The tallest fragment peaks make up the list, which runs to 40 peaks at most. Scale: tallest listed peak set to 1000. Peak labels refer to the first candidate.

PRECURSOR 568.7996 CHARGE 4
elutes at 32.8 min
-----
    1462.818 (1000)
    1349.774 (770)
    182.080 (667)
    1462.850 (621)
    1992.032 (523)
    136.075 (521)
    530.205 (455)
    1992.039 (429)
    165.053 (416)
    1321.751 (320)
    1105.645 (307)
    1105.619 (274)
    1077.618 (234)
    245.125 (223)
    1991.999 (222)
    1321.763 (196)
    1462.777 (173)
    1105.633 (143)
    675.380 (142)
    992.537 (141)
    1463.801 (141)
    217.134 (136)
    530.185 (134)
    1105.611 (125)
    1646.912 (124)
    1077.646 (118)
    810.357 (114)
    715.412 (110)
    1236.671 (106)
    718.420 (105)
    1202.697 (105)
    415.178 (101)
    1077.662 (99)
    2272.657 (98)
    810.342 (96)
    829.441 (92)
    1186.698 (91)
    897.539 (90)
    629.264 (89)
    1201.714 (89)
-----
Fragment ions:
mz,ion
182.080,y1 +Y
810.357,y7
992.537,b7
1105.633,b8 +L
1202.697,b9 +P
1349.774,b10 +F
675.380,b10++
1462.850,b11 +L
1646.912,b13 +PS
1992.039,b16 +TED
1077.646,a8
1321.763,a10
415.178,internal-PSTE
530.205,internal-PSTED
136.075,imm Y
Peptide: LFRKFHYLPFLPSTEDVY - 90%
Mods: none
Explained intensity: 47%
Cleavages seen: 8 of 17
Source protein: HLA class II histocompatibility antigen, DR alpha chain (HLA-DRA, P01903)
Organism: Homo sapiens
Stretches of unproven order: L1-Y7, P12-S13, T14-D16

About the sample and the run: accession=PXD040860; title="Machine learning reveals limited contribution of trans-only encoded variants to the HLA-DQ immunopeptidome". This one is from Homo sapiens. Sample details: run type: fraction series; strain: IHW09013; material: HLA-homozygous B lymphoblastoid cells; medium: RPMI with 15% fetal bovine serum and sodium pyruvate; extract: HLA-DQ-bound peptides (SPVL3 antibody affinity eluate); fraction: RP-HPLC fraction 27. There was no protease digestion in this experiment. The mass spectrometer used for acquisition was TripleTOF 5600.